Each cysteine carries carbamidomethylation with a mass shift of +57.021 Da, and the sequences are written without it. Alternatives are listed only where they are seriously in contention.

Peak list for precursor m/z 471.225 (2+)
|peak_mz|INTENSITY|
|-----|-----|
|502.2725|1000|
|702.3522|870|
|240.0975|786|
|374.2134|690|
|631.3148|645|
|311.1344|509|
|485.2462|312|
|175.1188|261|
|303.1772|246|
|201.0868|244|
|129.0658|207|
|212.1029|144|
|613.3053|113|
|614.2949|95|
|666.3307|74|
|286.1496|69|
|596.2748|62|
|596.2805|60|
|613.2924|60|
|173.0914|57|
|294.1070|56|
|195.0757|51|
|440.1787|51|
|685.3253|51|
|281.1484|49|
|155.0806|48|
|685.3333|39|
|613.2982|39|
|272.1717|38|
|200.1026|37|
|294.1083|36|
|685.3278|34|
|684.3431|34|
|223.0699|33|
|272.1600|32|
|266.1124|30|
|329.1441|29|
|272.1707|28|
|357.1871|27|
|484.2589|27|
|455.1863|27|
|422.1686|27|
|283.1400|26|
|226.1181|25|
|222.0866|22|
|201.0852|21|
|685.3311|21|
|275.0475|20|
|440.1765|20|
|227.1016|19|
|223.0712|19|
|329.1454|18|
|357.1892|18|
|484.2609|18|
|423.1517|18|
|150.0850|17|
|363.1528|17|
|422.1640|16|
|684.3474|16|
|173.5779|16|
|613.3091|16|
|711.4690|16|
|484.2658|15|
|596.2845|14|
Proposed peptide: (-17.03)-QQAEQAQR - 99%
Formula: C37H60N14O15
Theoretical neutral mass: 940.4363 Da
Matched intensity: 81%
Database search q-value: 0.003
Source protein: Small ribosomal subunit protein uS3 (rpsC, A0A2I1I1Q6)
Protein's organism: Schaalia odontolytica
Residues the ladder does not order: Q1-Q2
Fragment annotation:
y4	502.2725
y6	702.3522
b2	240.0975
y3	374.2134
y5	631.3148
b3	311.1344
y4-NH3	485.2462
y1	175.1188
y2	303.1772
int AE	201.0868
a2	212.1029
y5-H2O	613.3053
y2-NH3	286.1496
int AE-CO	173.0914
y6-NH3	685.3253
int QA	200.1026
b3-NH3	294.1083
y6-H2O	684.3431
y3-NH3	357.1871
b4-H2O	422.1686
a3	283.1400
b2-H2O	222.0866
b4	440.1765
b2-NH3	223.0712
int QAE	329.1454
y4-H2O	484.2609
b4-NH3	423.1517

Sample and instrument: Derived from Schaalia odontolytica. Recorded for this sample: material: cell wall; medium: brain heart infusion (BHI) broth; time: 24 h growth; extract: mutanolysin-released cell wall proteins. Digestion of the proteins employed trypsin. Spectrometer: Orbitrap Fusion.